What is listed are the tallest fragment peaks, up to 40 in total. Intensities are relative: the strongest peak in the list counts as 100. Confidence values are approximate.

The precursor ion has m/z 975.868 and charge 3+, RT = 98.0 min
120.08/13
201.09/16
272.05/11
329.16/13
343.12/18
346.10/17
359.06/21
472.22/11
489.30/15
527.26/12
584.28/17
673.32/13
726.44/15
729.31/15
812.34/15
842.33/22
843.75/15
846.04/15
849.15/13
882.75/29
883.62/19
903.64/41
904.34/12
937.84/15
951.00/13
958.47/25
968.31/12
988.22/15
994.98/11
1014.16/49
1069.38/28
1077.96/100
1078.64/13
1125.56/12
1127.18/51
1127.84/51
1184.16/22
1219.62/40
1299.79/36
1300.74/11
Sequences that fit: {"AEQC(cam)ALVQYVAAEDRPNLNLVVIVLK": "fairly confident"}
PTMs: carbamidomethylation on C4
Theoretical neutral mass: 2924.5794 Da
Intensity explained: 40%
Precursor neutral mass: 2924.582 Da
Peak assignments:
- 359.06: y3
- 882.75: y16^2+
- 1077.96: y19^2+
- 1127.18: y20^2+
- 1184.16: y21^2+
- 1219.62: y22^2+
- 201.09: b2
- 329.16: b3
- 489.30: b4
- 673.32: b6
- 958.47: b17^2+
- 472.22: y4 or b4-17

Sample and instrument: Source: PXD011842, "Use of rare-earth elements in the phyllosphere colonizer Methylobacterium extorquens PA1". The biological source of the sample is Methylorubrum extorquens PA1. Peptides were produced with trypsin as the protease. For these measurements the instrument was Orbitrap Fusion and fragmentation was done by HCD. The fragment scans are low resolution (about ±0.5 m/z).